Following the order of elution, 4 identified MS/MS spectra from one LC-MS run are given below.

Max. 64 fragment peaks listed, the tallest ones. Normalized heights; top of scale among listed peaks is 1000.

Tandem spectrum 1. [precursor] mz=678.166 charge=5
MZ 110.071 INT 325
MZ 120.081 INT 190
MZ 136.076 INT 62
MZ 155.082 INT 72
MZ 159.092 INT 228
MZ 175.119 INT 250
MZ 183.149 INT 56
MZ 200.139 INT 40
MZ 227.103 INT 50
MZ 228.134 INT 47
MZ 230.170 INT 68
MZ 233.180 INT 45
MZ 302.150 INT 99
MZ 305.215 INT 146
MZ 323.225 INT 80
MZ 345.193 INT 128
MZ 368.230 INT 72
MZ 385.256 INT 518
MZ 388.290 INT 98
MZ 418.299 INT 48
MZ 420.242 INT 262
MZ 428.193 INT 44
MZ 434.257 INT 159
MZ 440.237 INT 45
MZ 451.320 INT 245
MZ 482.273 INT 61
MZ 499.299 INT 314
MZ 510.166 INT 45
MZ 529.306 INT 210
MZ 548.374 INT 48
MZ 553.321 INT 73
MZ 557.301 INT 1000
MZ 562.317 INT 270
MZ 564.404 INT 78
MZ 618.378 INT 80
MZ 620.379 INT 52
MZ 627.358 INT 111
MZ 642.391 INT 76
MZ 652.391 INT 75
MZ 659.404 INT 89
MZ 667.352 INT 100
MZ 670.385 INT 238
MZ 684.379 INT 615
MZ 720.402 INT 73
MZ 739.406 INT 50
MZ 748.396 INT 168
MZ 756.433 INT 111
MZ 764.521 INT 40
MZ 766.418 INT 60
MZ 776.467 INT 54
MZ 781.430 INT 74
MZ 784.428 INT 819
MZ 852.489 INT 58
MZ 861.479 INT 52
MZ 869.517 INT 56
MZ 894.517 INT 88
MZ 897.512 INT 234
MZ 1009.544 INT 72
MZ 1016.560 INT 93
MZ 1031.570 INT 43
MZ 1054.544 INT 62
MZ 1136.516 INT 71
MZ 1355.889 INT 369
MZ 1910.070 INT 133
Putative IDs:
#1 (+304.21)-EQWLNNM(+15.99)QIPEK(+304.21)LEDLEVIQHR: high
Modified residues: a TMTpro tag on the N-terminus, oxidation on M7 and a TMTpro tag on K12 | Share of listed intensity explained: 25% | Backbone bonds with an ion: 12 of 21 | Protein's organism: Rattus norvegicus | Observed mass: 3385.794 Da
Assigned peaks:
MZ 110.071 INT 325 = H immonium
MZ 120.081 INT 190 = ?
MZ 136.076 INT 62 = ?
MZ 155.082 INT 72 = ?
MZ 159.092 INT 228 = W immonium
MZ 175.119 INT 250 = y(1)
MZ 183.149 INT 56 = ?
MZ 200.139 INT 40 = ?
MZ 227.103 INT 50 = ?
MZ 228.134 INT 47 = ?
MZ 230.170 INT 68 = ?
MZ 233.180 INT 45 = ?
MZ 302.150 INT 99 = ?
MZ 305.215 INT 146 = tag ion
MZ 323.225 INT 80 = ?
MZ 345.193 INT 128 = ?
MZ 368.230 INT 72 = ?
MZ 385.256 INT 518 = ?
MZ 388.290 INT 98 = ?
MZ 418.299 INT 48 = ?
MZ 420.242 INT 262 = ?
MZ 428.193 INT 44 = ?
MZ 434.257 INT 159 = b(1)
MZ 440.237 INT 45 = y(3)
MZ 451.320 INT 245 = ?
MZ 482.273 INT 61 = ?
MZ 499.299 INT 314 = ?
MZ 510.166 INT 45 = ?
MZ 529.306 INT 210 = ?
MZ 548.374 INT 48 = ?
MZ 553.321 INT 73 = y(4)
MZ 557.301 INT 1000 = ?
MZ 562.317 INT 270 = b(2)
MZ 564.404 INT 78 = ?
MZ 618.378 INT 80 = ?
MZ 620.379 INT 52 = ?
MZ 627.358 INT 111 = ?
MZ 642.391 INT 76 = ?
MZ 652.391 INT 75 = y(5)
MZ 659.404 INT 89 = internal-PEK(+304.21)
MZ 667.352 INT 100 = ?
MZ 670.385 INT 238 = ?
MZ 684.379 INT 615 = ?
MZ 720.402 INT 73 = a(3)
MZ 739.406 INT 50 = ?
MZ 748.396 INT 168 = b(3)
MZ 756.433 INT 111 = ?
MZ 764.521 INT 40 = ?
MZ 766.418 INT 60 = ?
MZ 776.467 INT 54 = ?
MZ 781.430 INT 74 = y(6)
MZ 784.428 INT 819 = ?
MZ 852.489 INT 58 = ?
MZ 861.479 INT 52 = b(4)
MZ 869.517 INT 56 = ?
MZ 894.517 INT 88 = y(7)
MZ 897.512 INT 234 = ?
MZ 1009.544 INT 72 = y(8)
MZ 1016.560 INT 93 = internal-PEK(+304.21)LED
MZ 1031.570 INT 43 = ?
MZ 1054.544 INT 62 = ?
MZ 1136.516 INT 71 = ?
MZ 1355.889 INT 369 = ?
MZ 1910.070 INT 133 = y(13)

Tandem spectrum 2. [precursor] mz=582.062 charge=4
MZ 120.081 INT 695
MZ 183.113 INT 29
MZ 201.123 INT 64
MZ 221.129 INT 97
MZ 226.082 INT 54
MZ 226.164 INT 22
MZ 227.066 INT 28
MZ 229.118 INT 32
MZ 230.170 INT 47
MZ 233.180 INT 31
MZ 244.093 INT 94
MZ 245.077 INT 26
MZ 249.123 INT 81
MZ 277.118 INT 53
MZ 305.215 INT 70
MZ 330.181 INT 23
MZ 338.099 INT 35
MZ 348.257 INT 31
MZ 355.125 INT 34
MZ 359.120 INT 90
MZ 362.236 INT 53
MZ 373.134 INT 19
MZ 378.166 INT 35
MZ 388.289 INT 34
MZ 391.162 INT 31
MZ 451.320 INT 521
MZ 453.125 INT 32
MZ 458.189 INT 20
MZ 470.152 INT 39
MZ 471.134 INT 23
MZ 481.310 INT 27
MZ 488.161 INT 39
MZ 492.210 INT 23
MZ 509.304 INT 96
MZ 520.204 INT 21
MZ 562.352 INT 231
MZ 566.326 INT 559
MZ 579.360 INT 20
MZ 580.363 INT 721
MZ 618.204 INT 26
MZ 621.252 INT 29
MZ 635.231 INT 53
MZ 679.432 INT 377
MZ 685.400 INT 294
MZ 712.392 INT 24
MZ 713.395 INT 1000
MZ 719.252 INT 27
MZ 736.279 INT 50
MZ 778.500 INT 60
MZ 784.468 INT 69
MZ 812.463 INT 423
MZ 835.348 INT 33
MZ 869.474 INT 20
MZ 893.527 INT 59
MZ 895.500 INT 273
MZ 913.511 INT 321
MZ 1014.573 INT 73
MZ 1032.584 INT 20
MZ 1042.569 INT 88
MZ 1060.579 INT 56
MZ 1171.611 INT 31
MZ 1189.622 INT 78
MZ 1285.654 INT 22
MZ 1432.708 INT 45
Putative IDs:
#1 (+304.21)-GFGFVTFENEDVVEK(+304.21): high
Modified residues: a TMTpro tag on the N-terminus and a TMTpro tag on K15 | Share of listed intensity explained: 92% | Backbone bonds with an ion: 13 of 14 | Protein's organism: Rattus norvegicus | Observed mass: 2324.219 Da
Assigned peaks:
MZ 120.081 INT 695 = F immonium
MZ 183.113 INT 29 = internal-VT-H2O
MZ 201.123 INT 64 = internal-VT
MZ 221.129 INT 97 = internal-TF-CO
MZ 226.082 INT 54 = internal-EN-H2O
MZ 226.164 INT 22 = y(1)^2
MZ 227.066 INT 28 = internal-ED-H2O
MZ 229.118 INT 32 = internal-VE
MZ 230.170 INT 47 = ?
MZ 233.180 INT 31 = ?
MZ 244.093 INT 94 = internal-EN
MZ 245.077 INT 26 = internal-ED
MZ 249.123 INT 81 = internal-TF
MZ 277.118 INT 53 = internal-FE
MZ 305.215 INT 70 = tag ion
MZ 330.181 INT 23 = ?
MZ 338.099 INT 35 = ?
MZ 348.257 INT 31 = ?
MZ 355.125 INT 34 = internal-ENE-H2O
MZ 359.120 INT 90 = internal-NED
MZ 362.236 INT 53 = b(1)
MZ 373.134 INT 19 = internal-ENE
MZ 378.166 INT 35 = internal-TFE
MZ 388.289 INT 34 = ?
MZ 391.162 INT 31 = internal-FEN
MZ 451.320 INT 521 = y(1)
MZ 453.125 INT 32 = ?
MZ 458.189 INT 20 = internal-NEDV
MZ 470.152 INT 39 = ?
MZ 471.134 INT 23 = ?
MZ 481.310 INT 27 = a(2)
MZ 488.161 INT 39 = internal-ENED
MZ 492.210 INT 23 = internal-TFEN
MZ 509.304 INT 96 = b(2)
MZ 520.204 INT 21 = internal-FENE
MZ 562.352 INT 231 = y(2)-H2O
MZ 566.326 INT 559 = b(3)
MZ 579.360 INT 20 = ?
MZ 580.363 INT 721 = y(2)
MZ 618.204 INT 26 = ?
MZ 621.252 INT 29 = ?
MZ 635.231 INT 53 = ?
MZ 679.432 INT 377 = y(3)
MZ 685.400 INT 294 = a(4)
MZ 712.392 INT 24 = ?
MZ 713.395 INT 1000 = b(4)
MZ 719.252 INT 27 = ?
MZ 736.279 INT 50 = ?
MZ 778.500 INT 60 = y(4)
MZ 784.468 INT 69 = a(5)
MZ 812.463 INT 423 = b(5)
MZ 835.348 INT 33 = ?
MZ 869.474 INT 20 = ?
MZ 893.527 INT 59 = y(5)
MZ 895.500 INT 273 = b(6)-H2O
MZ 913.511 INT 321 = b(6)
MZ 1014.573 INT 73 = ?
MZ 1032.584 INT 20 = a(7)
MZ 1042.569 INT 88 = b(7)-H2O
MZ 1060.579 INT 56 = b(7)
MZ 1171.611 INT 31 = b(8)-H2O
MZ 1189.622 INT 78 = b(8)
MZ 1285.654 INT 22 = b(9)-H2O
MZ 1432.708 INT 45 = b(10)

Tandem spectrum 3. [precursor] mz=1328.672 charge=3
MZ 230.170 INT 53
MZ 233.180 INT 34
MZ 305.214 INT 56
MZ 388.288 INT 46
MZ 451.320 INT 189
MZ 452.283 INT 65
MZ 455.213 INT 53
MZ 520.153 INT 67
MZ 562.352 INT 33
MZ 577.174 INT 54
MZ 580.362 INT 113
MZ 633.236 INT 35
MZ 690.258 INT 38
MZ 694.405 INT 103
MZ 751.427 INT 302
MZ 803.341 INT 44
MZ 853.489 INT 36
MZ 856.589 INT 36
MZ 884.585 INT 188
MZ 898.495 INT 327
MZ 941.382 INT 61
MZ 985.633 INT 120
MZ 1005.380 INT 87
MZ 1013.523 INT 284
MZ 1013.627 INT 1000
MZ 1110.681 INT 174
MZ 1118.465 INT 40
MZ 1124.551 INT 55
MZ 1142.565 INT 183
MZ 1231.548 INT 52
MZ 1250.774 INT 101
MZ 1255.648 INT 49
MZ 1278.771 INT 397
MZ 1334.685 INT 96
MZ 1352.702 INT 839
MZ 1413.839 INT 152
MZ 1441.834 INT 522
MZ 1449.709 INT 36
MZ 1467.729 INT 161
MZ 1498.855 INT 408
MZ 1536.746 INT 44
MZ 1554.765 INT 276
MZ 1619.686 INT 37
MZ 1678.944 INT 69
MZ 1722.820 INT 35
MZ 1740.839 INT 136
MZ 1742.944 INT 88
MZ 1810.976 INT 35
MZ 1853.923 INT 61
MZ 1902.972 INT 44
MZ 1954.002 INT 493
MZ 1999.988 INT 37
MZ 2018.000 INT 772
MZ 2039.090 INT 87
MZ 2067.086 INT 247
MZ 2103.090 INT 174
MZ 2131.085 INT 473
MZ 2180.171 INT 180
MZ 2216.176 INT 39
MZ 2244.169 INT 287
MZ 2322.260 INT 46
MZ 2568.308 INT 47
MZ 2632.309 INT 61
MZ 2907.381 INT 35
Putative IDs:
#1 (+304.21)-FK(+304.21)EPPAYGPM(+15.99)C(+57.02)DILWSDPLEDFGNEK(+304.21): high
Modified residues: a TMTpro tag on the N-terminus, a TMTpro tag on K2, oxidation on M10, carbamidomethylation on C11 and a TMTpro tag on K26 | Share of listed intensity explained: 93% | Backbone bonds with an ion: 23 of 25 | Protein's organism: Rattus norvegicus | Observed mass: 3982.994 Da
Assigned peaks:
MZ 230.170 INT 53 = ?
MZ 233.180 INT 34 = ?
MZ 305.214 INT 56 = tag ion
MZ 388.288 INT 46 = ?
MZ 451.320 INT 189 = y(1)
MZ 452.283 INT 65 = b(1)
MZ 455.213 INT 53 = internal-DPLE
MZ 520.153 INT 67 = internal-PM(+15.99)C(+57.02)D
MZ 562.352 INT 33 = y(2)-H2O
MZ 577.174 INT 54 = ?
MZ 580.362 INT 113 = y(2)
MZ 633.236 INT 35 = internal-PM(+15.99)C(+57.02)DI
MZ 690.258 INT 38 = ?
MZ 694.405 INT 103 = y(3)
MZ 751.427 INT 302 = y(4)
MZ 803.341 INT 44 = ?
MZ 853.489 INT 36 = ?
MZ 856.589 INT 36 = a(2)
MZ 884.585 INT 188 = b(2)
MZ 898.495 INT 327 = y(5)
MZ 941.382 INT 61 = ?
MZ 985.633 INT 120 = a(3)
MZ 1005.380 INT 87 = ?
MZ 1013.523 INT 284 = y(6)
MZ 1013.627 INT 1000 = b(3)
MZ 1110.681 INT 174 = b(4)
MZ 1118.465 INT 40 = ?
MZ 1124.551 INT 55 = y(7)-H2O
MZ 1142.565 INT 183 = y(7)
MZ 1231.548 INT 52 = ?
MZ 1250.774 INT 101 = a(6)
MZ 1255.648 INT 49 = y(8)
MZ 1278.771 INT 397 = b(6)
MZ 1334.685 INT 96 = y(9)-H2O
MZ 1352.702 INT 839 = y(9)
MZ 1413.839 INT 152 = a(7)
MZ 1441.834 INT 522 = b(7)
MZ 1449.709 INT 36 = y(10)-H2O
MZ 1467.729 INT 161 = y(10)
MZ 1498.855 INT 408 = b(8)
MZ 1536.746 INT 44 = y(11)-H2O
MZ 1554.765 INT 276 = y(11)
MZ 1619.686 INT 37 = ?
MZ 1678.944 INT 69 = b(10)-CH4SO
MZ 1722.820 INT 35 = y(12)-H2O
MZ 1740.839 INT 136 = y(12)
MZ 1742.944 INT 88 = b(10)
MZ 1810.976 INT 35 = ?
MZ 1853.923 INT 61 = y(13)
MZ 1902.972 INT 44 = b(11)
MZ 1954.002 INT 493 = b(12)-CH4SO
MZ 1999.988 INT 37 = b(12)-H2O
MZ 2018.000 INT 772 = b(12)
MZ 2039.090 INT 87 = ?
MZ 2067.086 INT 247 = b(13)-CH4SO
MZ 2103.090 INT 174 = a(13)
MZ 2131.085 INT 473 = b(13)
MZ 2180.171 INT 180 = b(14)-CH4SO
MZ 2216.176 INT 39 = a(14)
MZ 2244.169 INT 287 = b(14)
MZ 2322.260 INT 46 = ?
MZ 2568.308 INT 47 = b(17)-CH4SO
MZ 2632.309 INT 61 = b(17)
MZ 2907.381 INT 35 = y(23)-CH4SO

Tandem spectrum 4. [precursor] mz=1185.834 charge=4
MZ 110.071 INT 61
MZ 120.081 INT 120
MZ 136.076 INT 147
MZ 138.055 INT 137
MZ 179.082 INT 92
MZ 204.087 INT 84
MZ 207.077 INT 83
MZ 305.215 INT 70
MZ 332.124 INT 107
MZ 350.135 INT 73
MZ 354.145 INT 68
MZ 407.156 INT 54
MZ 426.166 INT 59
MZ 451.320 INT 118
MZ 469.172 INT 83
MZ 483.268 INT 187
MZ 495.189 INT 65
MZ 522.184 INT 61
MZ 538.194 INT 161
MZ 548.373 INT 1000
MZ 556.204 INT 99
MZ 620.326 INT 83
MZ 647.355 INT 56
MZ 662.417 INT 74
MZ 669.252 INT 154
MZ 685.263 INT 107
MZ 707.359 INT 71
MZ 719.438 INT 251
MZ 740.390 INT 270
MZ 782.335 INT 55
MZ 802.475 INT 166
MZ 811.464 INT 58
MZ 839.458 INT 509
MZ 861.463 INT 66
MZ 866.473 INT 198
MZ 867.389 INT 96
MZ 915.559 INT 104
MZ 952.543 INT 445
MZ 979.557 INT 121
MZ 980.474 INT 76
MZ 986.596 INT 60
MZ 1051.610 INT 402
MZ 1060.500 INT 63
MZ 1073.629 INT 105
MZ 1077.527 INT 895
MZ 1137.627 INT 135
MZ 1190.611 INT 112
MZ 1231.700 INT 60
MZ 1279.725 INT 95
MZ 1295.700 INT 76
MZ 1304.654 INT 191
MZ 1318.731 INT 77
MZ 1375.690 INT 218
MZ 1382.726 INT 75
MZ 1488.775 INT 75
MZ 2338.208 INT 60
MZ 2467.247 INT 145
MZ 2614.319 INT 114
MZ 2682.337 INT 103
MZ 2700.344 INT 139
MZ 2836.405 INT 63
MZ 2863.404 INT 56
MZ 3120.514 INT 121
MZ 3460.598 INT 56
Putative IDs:
#1 (+304.21)-TYGNVLVLDGVIQC(+57.02)TERDEFSYQEMIANLPLC(+57.02)SHPNPR: fairly high
Modified residues: a TMTpro tag on the N-terminus, carbamidomethylation on C14 and carbamidomethylation on C32 | Share of listed intensity explained: 49% | Backbone bonds with an ion: 18 of 37 | Observed mass: 4739.307 Da
Assigned peaks:
MZ 110.071 INT 61 = H immonium
MZ 120.081 INT 120 = F immonium
MZ 136.076 INT 147 = Y immonium
MZ 138.055 INT 137 = ?
MZ 179.082 INT 92 = ?
MZ 204.087 INT 84 = ?
MZ 207.077 INT 83 = ?
MZ 305.215 INT 70 = tag ion
MZ 332.124 INT 107 = ?
MZ 350.135 INT 73 = ?
MZ 354.145 INT 68 = ?
MZ 407.156 INT 54 = ?
MZ 426.166 INT 59 = ?
MZ 451.320 INT 118 = ?
MZ 469.172 INT 83 = ?
MZ 483.268 INT 187 = y(4)
MZ 495.189 INT 65 = ?
MZ 522.184 INT 61 = ?
MZ 538.194 INT 161 = ?
MZ 548.373 INT 1000 = ?
MZ 556.204 INT 99 = ?
MZ 620.326 INT 83 = y(5)
MZ 647.355 INT 56 = ?
MZ 662.417 INT 74 = ?
MZ 669.252 INT 154 = ?
MZ 685.263 INT 107 = ?
MZ 707.359 INT 71 = y(6)
MZ 719.438 INT 251 = ?
MZ 740.390 INT 270 = b(4)
MZ 782.335 INT 55 = ?
MZ 802.475 INT 166 = ?
MZ 811.464 INT 58 = a(5)
MZ 839.458 INT 509 = b(5)
MZ 861.463 INT 66 = ?
MZ 866.473 INT 198 = ?
MZ 867.389 INT 96 = y(7)
MZ 915.559 INT 104 = ?
MZ 952.543 INT 445 = b(6)
MZ 979.557 INT 121 = ?
MZ 980.474 INT 76 = y(8)
MZ 986.596 INT 60 = ?
MZ 1051.610 INT 402 = b(7)
MZ 1060.500 INT 63 = y(9)-NH3
MZ 1073.629 INT 105 = ?
MZ 1077.527 INT 895 = y(9)
MZ 1137.627 INT 135 = ?
MZ 1190.611 INT 112 = y(10)
MZ 1231.700 INT 60 = ?
MZ 1279.725 INT 95 = b(9)
MZ 1295.700 INT 76 = ?
MZ 1304.654 INT 191 = y(11)
MZ 1318.731 INT 77 = b(10)-H2O
MZ 1375.690 INT 218 = y(12)
MZ 1382.726 INT 75 = ?
MZ 1488.775 INT 75 = y(13)
MZ 2338.208 INT 60 = b(18)
MZ 2467.247 INT 145 = b(19)
MZ 2614.319 INT 114 = b(20)
MZ 2682.337 INT 103 = ?
MZ 2700.344 INT 139 = ?
MZ 2836.405 INT 63 = ?
MZ 2863.404 INT 56 = ?
MZ 3120.514 INT 121 = ?
MZ 3460.598 INT 56 = ?

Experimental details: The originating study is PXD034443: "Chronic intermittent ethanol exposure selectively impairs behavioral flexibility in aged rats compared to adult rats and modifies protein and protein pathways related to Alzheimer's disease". Species sampled: Rattus norvegicus. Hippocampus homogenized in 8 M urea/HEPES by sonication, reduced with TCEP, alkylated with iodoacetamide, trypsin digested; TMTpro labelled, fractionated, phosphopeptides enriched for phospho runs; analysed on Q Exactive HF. Sample conditions: material: hippocampus; time: aged (70 weeks old at start); tmt mix: ethanol gavage and water gavage rats; fraction: 3. Digestion protease: trypsin. Instrument: Q Exactive HF.